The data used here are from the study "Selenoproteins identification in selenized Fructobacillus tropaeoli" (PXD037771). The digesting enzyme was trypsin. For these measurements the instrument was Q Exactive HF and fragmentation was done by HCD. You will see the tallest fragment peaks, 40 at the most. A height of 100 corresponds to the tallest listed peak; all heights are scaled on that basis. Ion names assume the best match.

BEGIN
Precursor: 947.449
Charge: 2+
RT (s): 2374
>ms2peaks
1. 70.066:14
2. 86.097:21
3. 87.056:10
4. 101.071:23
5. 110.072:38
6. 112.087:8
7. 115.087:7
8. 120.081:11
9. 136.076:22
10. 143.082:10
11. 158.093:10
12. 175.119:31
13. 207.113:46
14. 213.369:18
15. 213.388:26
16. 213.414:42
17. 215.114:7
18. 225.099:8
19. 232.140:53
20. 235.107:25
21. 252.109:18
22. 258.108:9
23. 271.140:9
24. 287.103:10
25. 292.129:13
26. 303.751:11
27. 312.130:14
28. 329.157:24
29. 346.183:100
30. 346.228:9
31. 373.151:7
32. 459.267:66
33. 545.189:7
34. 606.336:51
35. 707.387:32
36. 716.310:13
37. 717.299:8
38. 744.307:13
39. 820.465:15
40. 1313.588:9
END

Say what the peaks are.
ion	m/z
imm L/I	86.10
imm N	87.06
imm H	110.07
imm R-NH3	112.09
imm F	120.08
imm Y	136.08
y1-NH3	158.09
y1	175.12
a2	207.11
y2-NH3	215.11
HS internal	225.10
y2	232.14
b2	235.11
NH internal	252.11
b3	292.13
y3-NH3	329.16
y3	346.18
y4	459.27
y5	606.34
y6	707.39
a7	716.31
b7	744.31
y7	820.47

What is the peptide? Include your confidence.
AYGSNNHSNELTFINGR (confidence 0.99)

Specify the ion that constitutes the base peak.
m/z 346.183 is assigned as y3, that is, the last 3 residues (NGR), charge 1+.